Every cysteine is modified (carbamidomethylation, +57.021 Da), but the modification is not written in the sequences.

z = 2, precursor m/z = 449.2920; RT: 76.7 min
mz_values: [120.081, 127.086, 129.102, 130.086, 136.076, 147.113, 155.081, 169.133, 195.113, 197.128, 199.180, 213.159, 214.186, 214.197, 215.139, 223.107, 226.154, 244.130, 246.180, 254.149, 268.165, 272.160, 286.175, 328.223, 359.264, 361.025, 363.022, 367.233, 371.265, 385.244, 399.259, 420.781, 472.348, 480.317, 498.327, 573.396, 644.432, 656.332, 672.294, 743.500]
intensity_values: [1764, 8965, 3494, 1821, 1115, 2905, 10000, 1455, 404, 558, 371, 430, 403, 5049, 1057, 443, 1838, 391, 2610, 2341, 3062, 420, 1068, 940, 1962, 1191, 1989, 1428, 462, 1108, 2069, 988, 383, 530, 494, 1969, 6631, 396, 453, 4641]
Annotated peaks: a2 = 127.086 | y1-H2O = 129.102 | y1-NH3 = 130.086 | y1 = 147.113 | b2 = 155.081 | PV-CO internal = 169.133 | PV internal = 197.128 | IV internal = 213.159 | TI internal = 215.139 | a3 = 226.154 | y2 = 246.180 | b3 = 254.149 | PVA internal = 268.165 | VAT internal = 272.160 | ATI internal = 286.175 | TII internal = 328.223 | y3 = 359.264 | VATI internal = 385.244 | ATII internal = 399.259 | y8^2 = 420.781 | y4 = 472.348 | y5 = 573.396 | y6 = 644.432 | y7 = 743.500
Likeliest peptide: GPVATIIVK
Chance of being right: 99%
Molecular formula: C42H76N10O11 | Mass error: -0.1 ppm | Intensity explained: 79% | Cleavages seen: 8 of 8 | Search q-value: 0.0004 | From protein: Translation initiation factor IF-2 (infB, B9L6E4) | Neutral mass: 896.569 Da

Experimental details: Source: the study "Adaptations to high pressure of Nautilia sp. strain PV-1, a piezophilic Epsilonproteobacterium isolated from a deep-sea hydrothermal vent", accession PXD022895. The sample comes from Nautilia sp. PV-1. Recorded for this sample: strain: PV-1; material: cells; genome: NZ_CP026530. Protein digestion was performed with trypsin. These spectra were measured on Q Exactive HF.